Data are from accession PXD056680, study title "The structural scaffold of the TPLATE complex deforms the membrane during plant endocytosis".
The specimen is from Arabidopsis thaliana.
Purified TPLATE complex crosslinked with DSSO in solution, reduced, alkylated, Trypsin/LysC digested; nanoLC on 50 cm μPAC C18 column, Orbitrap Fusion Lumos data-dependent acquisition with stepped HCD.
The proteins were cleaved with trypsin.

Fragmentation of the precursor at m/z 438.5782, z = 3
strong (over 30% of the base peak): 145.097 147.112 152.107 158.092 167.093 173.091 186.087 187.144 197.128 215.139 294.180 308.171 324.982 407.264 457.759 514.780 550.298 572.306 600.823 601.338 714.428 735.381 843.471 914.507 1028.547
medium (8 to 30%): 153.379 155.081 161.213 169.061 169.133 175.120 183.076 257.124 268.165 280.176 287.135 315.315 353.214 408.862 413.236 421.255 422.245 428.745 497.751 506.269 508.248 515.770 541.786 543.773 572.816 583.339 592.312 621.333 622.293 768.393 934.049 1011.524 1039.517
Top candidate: LTANAEIH[+57.0215]LFK (confidence 75%)
Fragment assignments: internal TA-CO 145.10, y1 147.11, internal TA-H2O 155.08, internal AN-CO 158.09, internal TA 173.09, internal AN 186.09, a2 187.14, b2-H2O 197.13, b2 215.14, internal ANA 257.12, b3-H2O 268.17, internal IH[+57.0215]-CO 280.18, internal TAN 287.14, y2 294.18, internal IH[+57.0215] 308.17, y3 407.26, y6-H2O²⁺ 413.24, internal IH[+57.0215]L 421.26, y7²⁺ 457.76, y8-NH3²⁺ 506.27, internal AEIH[+57.0215] 508.25, y8²⁺ 514.78, y9-NH3²⁺ 541.79, y9²⁺ 550.30, y10-NH3²⁺ 592.31, y10²⁺ 600.82, y5 714.43, y6 843.47, y7 914.51, y8-NH3 1011.52, y8 1028.55